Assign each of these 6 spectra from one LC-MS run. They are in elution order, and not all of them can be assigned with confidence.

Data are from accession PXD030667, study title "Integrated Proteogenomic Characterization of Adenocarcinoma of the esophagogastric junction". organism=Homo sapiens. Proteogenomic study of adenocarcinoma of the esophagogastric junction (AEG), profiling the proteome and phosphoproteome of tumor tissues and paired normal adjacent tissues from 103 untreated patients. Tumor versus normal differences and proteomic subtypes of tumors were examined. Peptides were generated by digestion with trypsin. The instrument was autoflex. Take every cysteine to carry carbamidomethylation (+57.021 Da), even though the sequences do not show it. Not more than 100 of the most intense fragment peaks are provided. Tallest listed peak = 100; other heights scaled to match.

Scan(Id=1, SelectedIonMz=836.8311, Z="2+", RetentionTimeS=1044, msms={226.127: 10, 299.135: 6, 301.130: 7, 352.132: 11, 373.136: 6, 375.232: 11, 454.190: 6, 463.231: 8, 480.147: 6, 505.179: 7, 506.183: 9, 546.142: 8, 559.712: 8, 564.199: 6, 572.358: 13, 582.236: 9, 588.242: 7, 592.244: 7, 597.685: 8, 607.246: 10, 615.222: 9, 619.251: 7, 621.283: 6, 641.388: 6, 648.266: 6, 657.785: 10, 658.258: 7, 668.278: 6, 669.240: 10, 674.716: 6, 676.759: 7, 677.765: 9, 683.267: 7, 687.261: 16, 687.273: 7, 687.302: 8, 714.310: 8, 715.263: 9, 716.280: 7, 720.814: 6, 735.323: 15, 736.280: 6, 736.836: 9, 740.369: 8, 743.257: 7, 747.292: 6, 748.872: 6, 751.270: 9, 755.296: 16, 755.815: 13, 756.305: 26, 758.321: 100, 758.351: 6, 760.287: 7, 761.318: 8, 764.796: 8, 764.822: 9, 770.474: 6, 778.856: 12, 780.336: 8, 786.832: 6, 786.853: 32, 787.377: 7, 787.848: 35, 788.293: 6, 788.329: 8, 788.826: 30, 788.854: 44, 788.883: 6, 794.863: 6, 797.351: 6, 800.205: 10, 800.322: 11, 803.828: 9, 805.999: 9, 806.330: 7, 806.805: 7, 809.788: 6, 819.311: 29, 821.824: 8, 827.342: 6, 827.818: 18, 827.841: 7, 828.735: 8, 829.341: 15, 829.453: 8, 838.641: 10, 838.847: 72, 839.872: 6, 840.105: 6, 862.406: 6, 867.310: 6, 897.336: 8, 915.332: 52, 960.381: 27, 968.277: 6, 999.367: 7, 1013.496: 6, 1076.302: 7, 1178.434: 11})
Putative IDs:
1. YHGHSMSDPGVSY(ph)R - toss-up, 60%
2. YHGHSMSDPGVS(ph)YR - long shot, 35%
Precursor neutral mass: 1671.648 Da
Interpreted peaks (best match):
758.32	y(6)
915.33	b(8)
787.85	p-H3PO4++
960.38	y(8)
827.82	p-H2O++
755.30	y(13)++
800.32	b(7)
1178.43	y(10)
582.24	b(5)
677.77	y(12)-H2O++
897.34	b(8)-H2O
658.26	y(11)++
505.18	y(3)
301.13	b(2)
619.25	b(12)-H2O++

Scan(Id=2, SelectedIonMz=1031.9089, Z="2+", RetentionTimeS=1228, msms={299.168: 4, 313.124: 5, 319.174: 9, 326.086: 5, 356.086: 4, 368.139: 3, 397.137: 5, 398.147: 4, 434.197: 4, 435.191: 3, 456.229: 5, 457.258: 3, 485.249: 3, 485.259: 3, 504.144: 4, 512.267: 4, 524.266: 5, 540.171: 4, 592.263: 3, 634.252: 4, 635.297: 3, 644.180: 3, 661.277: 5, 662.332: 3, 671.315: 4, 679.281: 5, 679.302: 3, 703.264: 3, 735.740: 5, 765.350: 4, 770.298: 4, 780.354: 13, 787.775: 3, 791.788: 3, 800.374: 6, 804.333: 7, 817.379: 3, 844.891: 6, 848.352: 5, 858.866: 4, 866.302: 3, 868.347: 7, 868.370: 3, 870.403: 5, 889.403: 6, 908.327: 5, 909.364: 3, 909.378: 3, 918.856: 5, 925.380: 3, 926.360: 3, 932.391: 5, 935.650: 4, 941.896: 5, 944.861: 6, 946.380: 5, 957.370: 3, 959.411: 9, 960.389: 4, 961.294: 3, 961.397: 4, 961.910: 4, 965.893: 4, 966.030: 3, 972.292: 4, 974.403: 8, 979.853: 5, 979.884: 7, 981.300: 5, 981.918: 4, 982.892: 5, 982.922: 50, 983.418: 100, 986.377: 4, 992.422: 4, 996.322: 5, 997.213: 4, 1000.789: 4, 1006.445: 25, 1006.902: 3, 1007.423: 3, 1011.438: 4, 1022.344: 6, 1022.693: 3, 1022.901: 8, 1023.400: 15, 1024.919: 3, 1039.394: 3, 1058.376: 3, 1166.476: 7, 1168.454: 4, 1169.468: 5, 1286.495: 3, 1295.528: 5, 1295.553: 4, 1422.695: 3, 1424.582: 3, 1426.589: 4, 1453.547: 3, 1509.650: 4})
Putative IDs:
1. TKS(ph)WGEQCPETSGTDSGR - likely, 80%
2. T(ph)KSWGEQCPETSGTDSGR - long shot, 20%
Organism: Homo sapiens
Precursor neutral mass: 2061.803 Da
Interpreted peaks (best match):
983.42	p-H3PO4++ isotope
982.92	p-H3PO4++
1006.45	y(10)
1023.40	p-NH3++
780.35	y(8)
959.41	b(8)-H3PO4
319.17	y(3)
1022.90	p-H2O++
1166.48	y(11)
868.35	y(16)-H3PO4++
944.86	b(17)++
932.39	y(17)-H3PO4++
661.28	y(7)-H2O
908.33	y(16)-H2O++
434.20	y(4)
299.17	b(3)-H3PO4
671.32	b(6)-H3PO4
909.38	y(9)
485.25	b(4)-H3PO4
1453.55	b(12)-H2O
592.26	y(6)
679.30	y(7)

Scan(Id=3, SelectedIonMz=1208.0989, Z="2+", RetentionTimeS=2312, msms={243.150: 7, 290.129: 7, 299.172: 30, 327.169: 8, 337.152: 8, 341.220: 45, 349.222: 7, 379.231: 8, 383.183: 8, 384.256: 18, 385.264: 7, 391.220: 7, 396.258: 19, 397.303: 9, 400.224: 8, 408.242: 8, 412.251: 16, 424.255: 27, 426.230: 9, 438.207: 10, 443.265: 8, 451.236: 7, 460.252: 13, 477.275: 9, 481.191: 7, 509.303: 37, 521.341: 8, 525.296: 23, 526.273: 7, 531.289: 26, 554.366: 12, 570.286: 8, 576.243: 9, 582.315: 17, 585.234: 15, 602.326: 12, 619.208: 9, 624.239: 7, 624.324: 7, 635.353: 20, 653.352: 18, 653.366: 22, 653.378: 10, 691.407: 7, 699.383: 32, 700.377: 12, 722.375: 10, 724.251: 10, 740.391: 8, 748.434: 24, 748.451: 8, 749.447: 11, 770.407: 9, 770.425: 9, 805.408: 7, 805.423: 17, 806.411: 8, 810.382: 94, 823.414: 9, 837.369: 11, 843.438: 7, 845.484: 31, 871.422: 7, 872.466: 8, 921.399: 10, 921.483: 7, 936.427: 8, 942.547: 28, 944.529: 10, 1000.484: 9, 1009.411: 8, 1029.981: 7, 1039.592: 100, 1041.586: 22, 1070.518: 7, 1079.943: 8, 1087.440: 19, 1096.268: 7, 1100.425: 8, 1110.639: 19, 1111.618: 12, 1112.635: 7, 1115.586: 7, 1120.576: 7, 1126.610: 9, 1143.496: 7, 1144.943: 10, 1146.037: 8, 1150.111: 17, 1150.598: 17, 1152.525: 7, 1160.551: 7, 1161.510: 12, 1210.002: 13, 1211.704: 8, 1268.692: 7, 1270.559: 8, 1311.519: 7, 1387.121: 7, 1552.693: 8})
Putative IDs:
1. GPVAVTGAST(ph)PEGTAPPPPAAPAPPK - very likely, 90%
2. GPVAVTGAS(ph)TPEGTAPPPPAAPAPPK - long shot, 5%
Calculated mass: 2414.1883 Da
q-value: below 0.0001
Organism: Homo sapiens
Precursor neutral mass: 2414.183 Da
Order taken from the database: G1-V5, G13-T14, P19-A21, P24-K26
Interpreted peaks (best match):
1039.59	y(11)
341.22	y(3)
509.30	y(5)
699.38	y(15)++
845.48	y(9)
942.55	y(10)
424.26	b(5)
531.29	internal PPPPAA
748.43	y(8)
525.30	b(6)
653.37	b(8)
635.35	b(8)-H2O
396.26	a(5)
1110.64	y(12)
582.32	b(7)
412.25	y(4)
460.25	internal PPPPA
722.38	b(9)-H2O
921.40	b(10)
1552.69	b(17)-H2O
740.39	b(9)
1268.69	y(14)

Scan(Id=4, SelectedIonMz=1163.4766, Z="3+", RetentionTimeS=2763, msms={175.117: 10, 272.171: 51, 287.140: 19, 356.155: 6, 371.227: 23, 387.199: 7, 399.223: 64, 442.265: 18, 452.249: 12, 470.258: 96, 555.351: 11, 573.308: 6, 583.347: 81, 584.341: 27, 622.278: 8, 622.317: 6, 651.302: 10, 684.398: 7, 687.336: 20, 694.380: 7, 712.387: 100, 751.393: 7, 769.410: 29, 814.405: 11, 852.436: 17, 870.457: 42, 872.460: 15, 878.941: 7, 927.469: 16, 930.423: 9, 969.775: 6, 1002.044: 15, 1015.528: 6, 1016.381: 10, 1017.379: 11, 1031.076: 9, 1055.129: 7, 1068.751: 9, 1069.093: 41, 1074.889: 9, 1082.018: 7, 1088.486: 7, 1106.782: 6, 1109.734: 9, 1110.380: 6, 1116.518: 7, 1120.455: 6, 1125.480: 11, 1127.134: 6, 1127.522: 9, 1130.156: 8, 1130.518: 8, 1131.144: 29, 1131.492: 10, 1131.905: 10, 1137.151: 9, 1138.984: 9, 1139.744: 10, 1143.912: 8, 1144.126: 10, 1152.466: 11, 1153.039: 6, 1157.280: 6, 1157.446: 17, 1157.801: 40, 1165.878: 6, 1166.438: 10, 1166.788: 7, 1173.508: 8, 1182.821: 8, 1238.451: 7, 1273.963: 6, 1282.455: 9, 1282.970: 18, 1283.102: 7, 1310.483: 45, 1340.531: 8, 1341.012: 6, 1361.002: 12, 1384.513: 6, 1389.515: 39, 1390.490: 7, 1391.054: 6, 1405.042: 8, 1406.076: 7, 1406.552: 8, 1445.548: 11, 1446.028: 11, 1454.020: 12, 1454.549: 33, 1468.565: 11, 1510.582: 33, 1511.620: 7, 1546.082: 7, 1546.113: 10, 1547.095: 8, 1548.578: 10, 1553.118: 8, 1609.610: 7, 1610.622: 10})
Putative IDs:
1. NGILAIEGTGSDVDDDM(ox)S(ph)GDEKQDNESNVDPR - very likely, 85%
Calculated mass: 3487.4206 Da
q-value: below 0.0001
Organism: Homo sapiens
Precursor neutral mass: 3487.408 Da
Order taken from the database: N1-L4, G10-S11, D12-D15, D16-E21, Q23-D24, N25-E26, S27-V29
Interpreted peaks:
272.17	y(2)
1310.48	y(23)++
1157.80	p-NH3+++
1389.52	y(25)++
1510.58	y(27)++
687.34	y(6)
852.44	b(9)-NH3
1361.00	y(24)++
1454.02	y(26)++
452.25	b(5)-NH3
651.30	y(11)++
1016.38	y(17)++
1546.11	y(28)++
175.12	y(1)
930.42	y(8)
1173.51	y(10)
1405.04	y(26)-H3PO4++
1340.53	y(25)-H3PO4++
1238.45	y(21)++
751.39	b(8)-NH3
387.20	y(3)
694.38	b(7)-NH3

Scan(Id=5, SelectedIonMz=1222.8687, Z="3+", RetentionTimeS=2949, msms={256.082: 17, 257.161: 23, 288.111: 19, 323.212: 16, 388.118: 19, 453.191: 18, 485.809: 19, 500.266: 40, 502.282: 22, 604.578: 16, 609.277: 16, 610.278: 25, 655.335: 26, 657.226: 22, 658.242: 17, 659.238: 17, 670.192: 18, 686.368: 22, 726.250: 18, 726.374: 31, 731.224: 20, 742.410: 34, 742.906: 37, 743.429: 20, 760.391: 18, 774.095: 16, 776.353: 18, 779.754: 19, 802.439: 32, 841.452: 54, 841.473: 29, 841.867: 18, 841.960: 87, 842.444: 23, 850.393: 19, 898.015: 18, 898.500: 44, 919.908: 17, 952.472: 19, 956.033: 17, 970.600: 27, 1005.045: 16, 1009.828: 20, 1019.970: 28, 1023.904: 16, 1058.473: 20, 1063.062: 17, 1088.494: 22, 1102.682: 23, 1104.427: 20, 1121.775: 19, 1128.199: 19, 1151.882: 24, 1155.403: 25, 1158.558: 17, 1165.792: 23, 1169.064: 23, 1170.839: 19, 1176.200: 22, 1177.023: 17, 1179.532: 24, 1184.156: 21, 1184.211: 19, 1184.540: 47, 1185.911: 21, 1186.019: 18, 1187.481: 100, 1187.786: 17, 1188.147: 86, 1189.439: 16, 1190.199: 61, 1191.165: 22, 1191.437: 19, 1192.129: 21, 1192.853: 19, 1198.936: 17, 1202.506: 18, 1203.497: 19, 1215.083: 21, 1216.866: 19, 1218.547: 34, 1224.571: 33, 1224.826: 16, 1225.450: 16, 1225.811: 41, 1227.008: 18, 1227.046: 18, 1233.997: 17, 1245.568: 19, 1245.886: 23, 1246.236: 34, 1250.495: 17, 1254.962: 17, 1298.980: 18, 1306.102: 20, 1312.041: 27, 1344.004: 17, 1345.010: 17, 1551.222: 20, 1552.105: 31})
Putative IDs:
1. KQLS(ph)ESS(ph)DDDYDDVDIPTPAEDTPPPLPPKPK - long shot, 20%
2. KQLS(ph)ESSDDDY(ph)DDVDIPTPAEDTPPPLPPKPK - long shot, 10%
3. KQLSES(ph)S(ph)DDDYDDVDIPTPAEDTPPPLPPKPK - long shot, 10%
4. KQLS(ph)ES(ph)SDDDYDDVDIPTPAEDTPPPLPPKPK - long shot, 5%
Precursor neutral mass: 3665.584 Da
Interpreted peaks (best match):
841.96	y(16)++ isotope
1190.20	p-H3PO4+++
841.45	y(16)++
742.91	y(14)++ isotope
742.41	y(14)++
970.60	y(9)
655.34	b(6)-H3PO4
257.16	b(2)
485.81	y(9)++
1216.87	p-H2O+++
898.02	y(17)++
1005.05	y(19)++

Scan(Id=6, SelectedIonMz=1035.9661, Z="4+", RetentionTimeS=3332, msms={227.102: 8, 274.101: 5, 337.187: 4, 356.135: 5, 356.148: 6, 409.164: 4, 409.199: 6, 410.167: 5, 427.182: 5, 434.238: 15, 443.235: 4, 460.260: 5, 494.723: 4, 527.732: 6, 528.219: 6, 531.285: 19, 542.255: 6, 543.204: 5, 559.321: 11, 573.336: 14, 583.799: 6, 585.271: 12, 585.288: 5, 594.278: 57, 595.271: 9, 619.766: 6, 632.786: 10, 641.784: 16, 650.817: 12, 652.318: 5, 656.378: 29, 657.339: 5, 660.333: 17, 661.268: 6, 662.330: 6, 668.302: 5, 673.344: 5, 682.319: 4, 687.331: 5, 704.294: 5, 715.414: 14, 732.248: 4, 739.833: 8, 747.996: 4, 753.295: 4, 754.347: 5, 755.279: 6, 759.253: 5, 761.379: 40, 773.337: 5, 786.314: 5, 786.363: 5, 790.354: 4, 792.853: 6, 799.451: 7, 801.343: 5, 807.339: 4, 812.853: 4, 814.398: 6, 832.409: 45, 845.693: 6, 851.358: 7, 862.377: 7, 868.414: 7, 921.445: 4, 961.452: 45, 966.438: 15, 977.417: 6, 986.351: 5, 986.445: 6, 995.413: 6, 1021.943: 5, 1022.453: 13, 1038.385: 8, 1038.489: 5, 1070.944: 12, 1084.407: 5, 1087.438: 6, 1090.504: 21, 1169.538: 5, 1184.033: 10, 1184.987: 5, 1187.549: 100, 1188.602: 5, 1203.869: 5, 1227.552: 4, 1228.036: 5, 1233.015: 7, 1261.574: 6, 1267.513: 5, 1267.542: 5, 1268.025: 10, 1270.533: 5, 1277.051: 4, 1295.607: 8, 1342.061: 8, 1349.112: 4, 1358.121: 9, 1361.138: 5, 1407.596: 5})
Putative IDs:
1. AAPPPPALT(ph)PDSQTVDSSCKTPEVS(ph)FLPEEATEEAGVR - long shot, 10%
2. AAPPPPALT(ph)PDSQTVDSSCKT(ph)PEVSFLPEEATEEAGVR - long shot, 10%
3. AAPPPPALT(ph)PDS(ph)QTVDSSCKTPEVSFLPEEATEEAGVR - long shot, 10%
4. AAPPPPALT(ph)PDSQTVDS(ph)SCKTPEVSFLPEEATEEAGVR - long shot, 5%
Precursor neutral mass: 4139.835 Da
Interpreted peaks (best match):
1187.55	y(11)
594.28	y(11)++
961.45	y(9)
832.41	y(8)
761.38	y(7)
1090.50	y(10)
531.29	b(6)
660.33	y(6)
434.24	b(5)
573.34	internal PPPPAL
715.41	b(8)
585.27	y(11)-H2O++
650.82	y(12)++
227.10	internal PE
814.40	y(8)-H2O
1169.54	y(11)-H2O
427.18	internal PEEA
1407.60	b(14)-NH3
921.45	y(17)-H3PO4++
337.19	b(4)